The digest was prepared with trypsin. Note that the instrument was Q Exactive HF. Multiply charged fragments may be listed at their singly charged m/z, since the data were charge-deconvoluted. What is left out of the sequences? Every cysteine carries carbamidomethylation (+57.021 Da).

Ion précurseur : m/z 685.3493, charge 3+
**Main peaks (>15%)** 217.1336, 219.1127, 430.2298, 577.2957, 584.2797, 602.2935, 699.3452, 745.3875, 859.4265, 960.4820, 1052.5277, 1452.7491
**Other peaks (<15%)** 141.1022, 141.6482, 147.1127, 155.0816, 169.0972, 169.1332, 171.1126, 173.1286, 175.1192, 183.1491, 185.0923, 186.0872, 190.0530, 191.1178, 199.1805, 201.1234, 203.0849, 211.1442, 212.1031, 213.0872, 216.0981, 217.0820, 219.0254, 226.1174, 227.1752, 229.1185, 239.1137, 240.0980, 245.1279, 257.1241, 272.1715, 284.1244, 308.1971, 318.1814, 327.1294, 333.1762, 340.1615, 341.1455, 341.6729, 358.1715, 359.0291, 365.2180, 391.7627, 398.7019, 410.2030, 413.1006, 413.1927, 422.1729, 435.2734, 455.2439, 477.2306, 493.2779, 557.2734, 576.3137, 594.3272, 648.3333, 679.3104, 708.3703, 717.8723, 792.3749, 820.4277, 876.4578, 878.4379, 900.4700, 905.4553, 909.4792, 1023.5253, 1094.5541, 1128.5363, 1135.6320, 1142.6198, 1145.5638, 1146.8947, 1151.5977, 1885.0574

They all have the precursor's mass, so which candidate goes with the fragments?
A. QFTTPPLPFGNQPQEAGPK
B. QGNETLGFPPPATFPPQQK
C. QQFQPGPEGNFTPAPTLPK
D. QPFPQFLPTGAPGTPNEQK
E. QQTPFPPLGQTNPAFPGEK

QQTPFPPLGQTNPAFPGEK, option E.

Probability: 99%
Fragment ions: 147.11: y1, 333.18: y3, 430.23: y4, 577.30: y5, 648.33: y6, 745.39: y7, 859.43: y8, 960.48: y9, 1145.56: y11, 1452.75: y14, 257.12: b2, 358.17: b3, 602.29: b5, 699.35: b6, 909.48: b8, 1094.55: b10, 1128.54: y11-17, 717.87: y14-18^2, 239.11: b2-18, 240.10: b2-17, 340.16: b3-18, 341.15: b3-17, 584.28: b5-18, 141.10: int PA-28, 155.08: int PG, 169.10: int PA, 171.11: int LG, 183.15: int PL-28, 186.09: int GQ, 191.12: int AF-28, 211.14: int PL, 212.10: int NP, 216.10: int TN, 217.13: int PF-28, 219.11: int AF, 245.13: int PF, 284.12: int PGE, 308.20: int PPL, 365.22: int PPLG, 493.28: int PPLGQ, 594.33: int PPLGQT